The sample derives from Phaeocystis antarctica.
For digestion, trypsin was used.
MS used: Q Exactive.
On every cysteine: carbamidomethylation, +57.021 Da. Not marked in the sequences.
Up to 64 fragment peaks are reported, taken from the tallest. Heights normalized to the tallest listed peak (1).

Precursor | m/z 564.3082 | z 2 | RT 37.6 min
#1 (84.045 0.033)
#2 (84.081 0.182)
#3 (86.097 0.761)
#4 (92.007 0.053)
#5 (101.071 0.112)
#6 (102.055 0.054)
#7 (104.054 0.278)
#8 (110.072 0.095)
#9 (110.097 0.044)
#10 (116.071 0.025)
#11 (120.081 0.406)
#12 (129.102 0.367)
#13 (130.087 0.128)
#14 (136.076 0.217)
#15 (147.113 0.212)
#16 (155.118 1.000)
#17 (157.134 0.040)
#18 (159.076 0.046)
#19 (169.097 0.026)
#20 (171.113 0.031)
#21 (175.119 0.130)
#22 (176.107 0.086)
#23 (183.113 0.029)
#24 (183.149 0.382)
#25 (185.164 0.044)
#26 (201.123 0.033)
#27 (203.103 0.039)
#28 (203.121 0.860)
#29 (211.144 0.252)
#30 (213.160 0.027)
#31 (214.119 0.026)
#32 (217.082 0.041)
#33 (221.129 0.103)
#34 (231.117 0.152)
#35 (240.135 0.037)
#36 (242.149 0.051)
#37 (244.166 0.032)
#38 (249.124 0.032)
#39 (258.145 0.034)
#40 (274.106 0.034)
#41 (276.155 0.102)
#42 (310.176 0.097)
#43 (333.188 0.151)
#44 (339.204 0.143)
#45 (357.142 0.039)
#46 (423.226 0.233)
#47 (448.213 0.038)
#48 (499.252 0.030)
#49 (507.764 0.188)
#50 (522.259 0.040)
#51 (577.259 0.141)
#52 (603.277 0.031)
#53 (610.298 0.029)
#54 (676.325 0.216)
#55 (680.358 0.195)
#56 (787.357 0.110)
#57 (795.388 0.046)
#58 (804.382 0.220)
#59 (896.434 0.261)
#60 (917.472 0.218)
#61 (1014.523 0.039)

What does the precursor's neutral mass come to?
The expression (m/z − 1.00728) × 2 evaluates to 1126.602 Da.

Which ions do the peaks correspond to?
y1+ = 175.119; y3+ = 333.188; y4+ = 448.213; y5+ = 577.259; y6+ = 676.325; y7+ = 804.382; y8+ = 917.472; y9+ = 1014.523; y9++ = 507.764; b2+ = 211.144; y7-NH3+ = 787.357; y9-NH3++ = 499.252; a2+ = 183.149; PLQ internal = 339.204; immonium E-H2O = 84.045; immonium L/I = 86.097; immonium Q = 101.071; immonium E = 102.055

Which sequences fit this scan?
LPLQVEDASR
Assignment confidence: 99%
Probable second peptide in the scan: VMTDGTVFEK [z=2] - y1+ = 147.113; b2+ = 231.117; y2+ = 276.155; y3+ = 423.226; y6+ = 680.358; y7+ = 795.388; y8+ = 896.434